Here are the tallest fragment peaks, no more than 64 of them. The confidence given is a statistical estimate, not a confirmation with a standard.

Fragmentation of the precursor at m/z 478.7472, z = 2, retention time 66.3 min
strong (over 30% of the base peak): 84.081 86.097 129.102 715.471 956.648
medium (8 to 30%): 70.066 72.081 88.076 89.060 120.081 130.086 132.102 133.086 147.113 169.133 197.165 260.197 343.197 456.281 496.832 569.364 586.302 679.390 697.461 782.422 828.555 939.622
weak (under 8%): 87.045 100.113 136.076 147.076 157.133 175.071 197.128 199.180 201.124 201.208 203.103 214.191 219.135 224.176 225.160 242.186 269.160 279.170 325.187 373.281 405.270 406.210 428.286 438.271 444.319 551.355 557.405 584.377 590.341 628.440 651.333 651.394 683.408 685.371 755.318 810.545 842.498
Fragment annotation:
  132.102 y1 +L
  269.160 y2 +H
  586.302 y5 +SMV
  685.371 y6 +V
  782.422 y7 +P
  175.071 b2 +SS
  147.076 a2
  70.066 P immonium
  72.081 V immonium
  86.097 L/I immonium
Best hit: SSPVSMVHL
Estimated confidence: 99%
Not ruled out: none found
Modifications: none | Molecular formula: C41H69N11O13S | Mass error: +0.2 ppm | Matched intensity: 20% | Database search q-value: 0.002 | Organism: Homo sapiens | Observed mass: 955.480 Da | Stretches of unproven order: S5-V7
Probable second peptide in the scan: KISALALLK (2+, m/z 478.83): y1 147.113, b2 242.186, y2 260.197, y3 373.281, y4 444.319, y5 557.405, b6 584.377, y6 628.440, b7 697.461, y7 715.471, b8 810.545, y8 828.555

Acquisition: Source species: Homo sapiens. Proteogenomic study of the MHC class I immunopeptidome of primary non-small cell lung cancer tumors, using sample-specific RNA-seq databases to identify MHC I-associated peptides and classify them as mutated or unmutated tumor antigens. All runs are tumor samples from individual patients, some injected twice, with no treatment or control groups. Sample details: material: lung tumor tissue; clinical group: non-small cell lung carcinoma; extract: MHC class I immunoprecipitation (W6/32), eluted peptides. Sample preparation did not include digestion with a protease. Recorded on orbitrap.